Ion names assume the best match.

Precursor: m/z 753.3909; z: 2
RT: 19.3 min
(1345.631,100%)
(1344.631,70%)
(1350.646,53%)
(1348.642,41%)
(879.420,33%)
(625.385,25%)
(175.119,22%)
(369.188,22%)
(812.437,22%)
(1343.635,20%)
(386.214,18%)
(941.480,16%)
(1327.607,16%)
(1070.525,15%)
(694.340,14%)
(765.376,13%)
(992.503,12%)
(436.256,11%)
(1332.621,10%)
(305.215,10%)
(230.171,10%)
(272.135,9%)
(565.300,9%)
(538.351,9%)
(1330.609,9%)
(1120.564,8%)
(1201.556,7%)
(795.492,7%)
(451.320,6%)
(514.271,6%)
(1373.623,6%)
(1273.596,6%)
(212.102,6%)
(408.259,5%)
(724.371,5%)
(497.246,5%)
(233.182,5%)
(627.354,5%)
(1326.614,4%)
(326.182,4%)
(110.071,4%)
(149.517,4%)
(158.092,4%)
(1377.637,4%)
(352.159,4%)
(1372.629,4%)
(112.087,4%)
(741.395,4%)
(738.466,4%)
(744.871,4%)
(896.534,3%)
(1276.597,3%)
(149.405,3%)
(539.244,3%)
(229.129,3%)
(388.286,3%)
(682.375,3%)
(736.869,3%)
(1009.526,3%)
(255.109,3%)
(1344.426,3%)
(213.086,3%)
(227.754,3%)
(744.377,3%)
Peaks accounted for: y1 175.119 | y3 386.214 | y4 514.271 | y5 627.354 | y6 741.395 | y7 812.437 | y8 941.480 | y9 1070.525 | b1 436.256 | b2 565.300 | b3 694.340 | b4 765.376 | b5 879.420 | b6 992.503 | b7 1120.564 | y1-NH3 158.092 | y2-NH3 272.135 | y3-NH3 369.188 | y4-NH3 497.246 | y6-NH3 724.371 | a1 408.259 | prec-H2O(2+) 744.377 | prec-NH3(2+) 744.871 | imm R-NH3 112.087 | intact tag 305.215
Match: [TMTpro]-MEEANIQPNR
Assignment confidence: 0.99
Elemental formula: C56[13C]7H105N17[15N]2O21S
Error: +2.9 ppm
Share of listed intensity explained: 37%
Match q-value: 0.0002
From protein: Leucine-rich PPR motif-containing protein, mitochondrial (LRPPRC, P42704)
Location: 188-197
Protein's organism: Homo sapiens
Measured neutral mass: 1504.767 Da
Order not fixed by the main ion series: P8-N9

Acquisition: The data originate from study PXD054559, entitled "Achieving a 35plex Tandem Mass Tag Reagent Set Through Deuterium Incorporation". Organism of origin: Homo sapiens. Sample conditions: material: cells. Digested with trypsin. Fragmentation method: HCD.